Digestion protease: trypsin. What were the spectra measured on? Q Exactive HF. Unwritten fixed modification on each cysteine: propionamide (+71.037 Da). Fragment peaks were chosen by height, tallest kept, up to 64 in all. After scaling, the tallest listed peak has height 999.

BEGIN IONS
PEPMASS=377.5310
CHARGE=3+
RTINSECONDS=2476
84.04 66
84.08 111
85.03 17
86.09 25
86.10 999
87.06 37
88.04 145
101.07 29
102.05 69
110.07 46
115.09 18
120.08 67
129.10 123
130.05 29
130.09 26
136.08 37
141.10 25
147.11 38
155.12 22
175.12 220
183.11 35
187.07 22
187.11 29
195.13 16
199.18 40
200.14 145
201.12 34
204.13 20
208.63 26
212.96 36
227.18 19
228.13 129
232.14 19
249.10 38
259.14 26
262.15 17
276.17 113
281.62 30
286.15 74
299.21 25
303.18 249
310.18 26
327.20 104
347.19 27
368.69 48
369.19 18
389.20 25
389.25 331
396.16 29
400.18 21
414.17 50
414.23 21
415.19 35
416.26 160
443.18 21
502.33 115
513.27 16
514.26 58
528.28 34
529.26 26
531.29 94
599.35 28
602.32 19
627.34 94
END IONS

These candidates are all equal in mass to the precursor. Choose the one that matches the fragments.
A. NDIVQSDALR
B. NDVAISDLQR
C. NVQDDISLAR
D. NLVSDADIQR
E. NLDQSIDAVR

D
The b and y ion matches total 1 for A, 7 for B, 1 for C, 10 for D and 2 for E.

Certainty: confident, 99%
Matched peaks: imm(Q-NH3) at 84.04, imm(L/I) at 86.10, a1 at 87.06, imm(D) at 88.04, imm(Q) at 101.07, y1 at 175.12, internal DA at 187.07, internal VS at 187.11, a2 at 200.14, y3++ at 208.63, b2 at 228.13, y2-NH3 at 286.15, a3 at 299.21, y2 at 303.18, b3-NH3 at 310.18, b3 at 327.20, b4 at 414.23, y3 at 416.26, y4-H2O at 513.27, y4-NH3 at 514.26, b5 at 529.26, y4 at 531.29, y5 at 602.32